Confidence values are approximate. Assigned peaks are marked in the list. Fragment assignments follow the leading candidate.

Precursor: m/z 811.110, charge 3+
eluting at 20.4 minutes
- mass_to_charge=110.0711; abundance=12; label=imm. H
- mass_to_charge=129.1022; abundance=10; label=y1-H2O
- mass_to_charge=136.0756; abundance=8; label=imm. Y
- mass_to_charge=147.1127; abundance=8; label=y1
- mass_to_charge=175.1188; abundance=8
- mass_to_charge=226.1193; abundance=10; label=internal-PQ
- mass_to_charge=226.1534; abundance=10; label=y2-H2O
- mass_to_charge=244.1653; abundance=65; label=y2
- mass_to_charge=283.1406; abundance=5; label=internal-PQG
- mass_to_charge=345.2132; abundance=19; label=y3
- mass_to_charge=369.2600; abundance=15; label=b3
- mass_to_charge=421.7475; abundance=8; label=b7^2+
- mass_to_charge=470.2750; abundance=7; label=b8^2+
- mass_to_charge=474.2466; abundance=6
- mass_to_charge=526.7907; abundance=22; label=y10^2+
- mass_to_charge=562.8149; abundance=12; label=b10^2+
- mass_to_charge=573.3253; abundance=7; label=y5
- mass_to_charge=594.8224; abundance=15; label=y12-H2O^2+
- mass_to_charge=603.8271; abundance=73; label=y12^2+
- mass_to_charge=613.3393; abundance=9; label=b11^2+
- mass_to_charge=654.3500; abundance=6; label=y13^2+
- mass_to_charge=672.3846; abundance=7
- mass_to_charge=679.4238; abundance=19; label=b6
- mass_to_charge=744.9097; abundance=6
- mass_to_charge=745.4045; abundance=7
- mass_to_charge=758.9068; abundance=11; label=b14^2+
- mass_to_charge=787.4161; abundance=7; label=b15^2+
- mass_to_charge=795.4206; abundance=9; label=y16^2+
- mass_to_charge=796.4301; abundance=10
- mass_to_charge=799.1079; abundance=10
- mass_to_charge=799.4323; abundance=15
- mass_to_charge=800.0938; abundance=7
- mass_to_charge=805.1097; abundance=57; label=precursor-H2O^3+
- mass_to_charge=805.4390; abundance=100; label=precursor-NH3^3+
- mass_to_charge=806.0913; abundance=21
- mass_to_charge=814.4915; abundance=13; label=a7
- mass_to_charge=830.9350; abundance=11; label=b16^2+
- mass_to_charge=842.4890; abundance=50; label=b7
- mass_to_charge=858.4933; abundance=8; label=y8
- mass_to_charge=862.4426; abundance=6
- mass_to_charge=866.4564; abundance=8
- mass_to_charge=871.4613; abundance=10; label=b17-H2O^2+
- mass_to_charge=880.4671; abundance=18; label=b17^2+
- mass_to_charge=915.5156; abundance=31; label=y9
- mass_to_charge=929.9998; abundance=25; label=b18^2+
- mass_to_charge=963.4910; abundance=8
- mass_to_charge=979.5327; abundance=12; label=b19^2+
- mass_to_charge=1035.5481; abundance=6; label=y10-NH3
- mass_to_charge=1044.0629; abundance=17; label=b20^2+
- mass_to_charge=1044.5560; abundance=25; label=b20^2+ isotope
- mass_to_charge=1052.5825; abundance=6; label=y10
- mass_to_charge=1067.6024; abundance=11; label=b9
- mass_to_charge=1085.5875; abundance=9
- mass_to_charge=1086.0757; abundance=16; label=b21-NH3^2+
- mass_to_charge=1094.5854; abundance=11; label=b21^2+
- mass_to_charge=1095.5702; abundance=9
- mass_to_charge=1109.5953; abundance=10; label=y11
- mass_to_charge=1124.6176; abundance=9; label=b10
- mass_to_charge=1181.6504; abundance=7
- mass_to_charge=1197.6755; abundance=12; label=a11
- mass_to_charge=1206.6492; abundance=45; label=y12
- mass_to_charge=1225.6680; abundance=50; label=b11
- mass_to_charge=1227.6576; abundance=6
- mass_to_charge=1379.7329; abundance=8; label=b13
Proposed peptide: VLRPVNYPQGTPGHGSVVVETPK
Confidence: confident
Chemical formula: C109H175N31O32
Calculated monoisotopic mass: 2430.3019 Da
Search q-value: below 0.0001
Taxon: Akkermansia muciniphila
Measured neutral mass: 2430.308 Da
Residues whose order the peaks leave open: V1-R3, P4-N6

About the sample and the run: Species: Akkermansia muciniphila ATCC BAA-835. The sample: strain: MucT (ATCC BAA-835); material: cells; medium: basal medium; treatment: vehicle control; time: 12 h. enzyme=trypsin. Fragment spectra were generated by HCD and measured on Orbitrap Exploris 480.